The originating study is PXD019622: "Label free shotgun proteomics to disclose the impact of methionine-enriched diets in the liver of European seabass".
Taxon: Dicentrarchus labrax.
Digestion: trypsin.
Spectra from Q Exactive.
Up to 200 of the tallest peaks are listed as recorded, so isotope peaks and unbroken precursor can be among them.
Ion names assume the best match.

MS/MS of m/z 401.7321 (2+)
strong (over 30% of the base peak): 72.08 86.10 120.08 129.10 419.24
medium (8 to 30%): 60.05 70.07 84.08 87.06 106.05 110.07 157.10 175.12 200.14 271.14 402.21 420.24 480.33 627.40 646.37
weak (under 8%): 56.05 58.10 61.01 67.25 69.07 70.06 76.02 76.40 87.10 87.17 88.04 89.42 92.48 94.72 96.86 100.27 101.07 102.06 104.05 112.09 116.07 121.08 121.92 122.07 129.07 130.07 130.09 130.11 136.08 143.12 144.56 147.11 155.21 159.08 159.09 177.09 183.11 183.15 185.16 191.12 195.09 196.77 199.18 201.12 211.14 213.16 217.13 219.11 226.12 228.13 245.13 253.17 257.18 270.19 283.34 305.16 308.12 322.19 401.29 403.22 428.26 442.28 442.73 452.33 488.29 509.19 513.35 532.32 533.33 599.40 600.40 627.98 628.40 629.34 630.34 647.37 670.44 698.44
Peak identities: 70.07 (imm P), 72.08 (imm V), 86.10 (imm L/I), 87.06 (imm N), 87.10 (imm L/I 13C), 112.09 (imm R-NH3), 120.08 (imm F), 121.08 (imm F 13C), 129.10 (a2+), 130.11 (a2+ 13C), 157.10 (b2+), 175.12 (y1+), 183.15 (int(IP-CO)), 200.14 (int(NI-CO)), 211.14 (int(IP)), 217.13 (int(PF-CO)), 228.13 (int(NI)), 245.13 (int(PF)), 271.14 (b3+), 305.16 (y2-NH3+), 322.19 (y2+), 419.24 (y3+), 420.24 (y3+ 13C), 532.32 (y4+), 533.33 (y4+ 13C), 629.34 (y5-NH3+), 630.34 (y5-NH3+ 13C), 646.37 (y5+), 647.37 (y5+ 13C)
Candidates:
* GVNIPFR | very high, 98%
Mods: none; Mass error: -0.1 ppm; Matched intensity: 66%; Cleavages seen: 5 of 6; Protein match: Sulfotransferase (SULT1C1, E6ZH55); Position in protein: 300-306; Species: Dicentrarchus labrax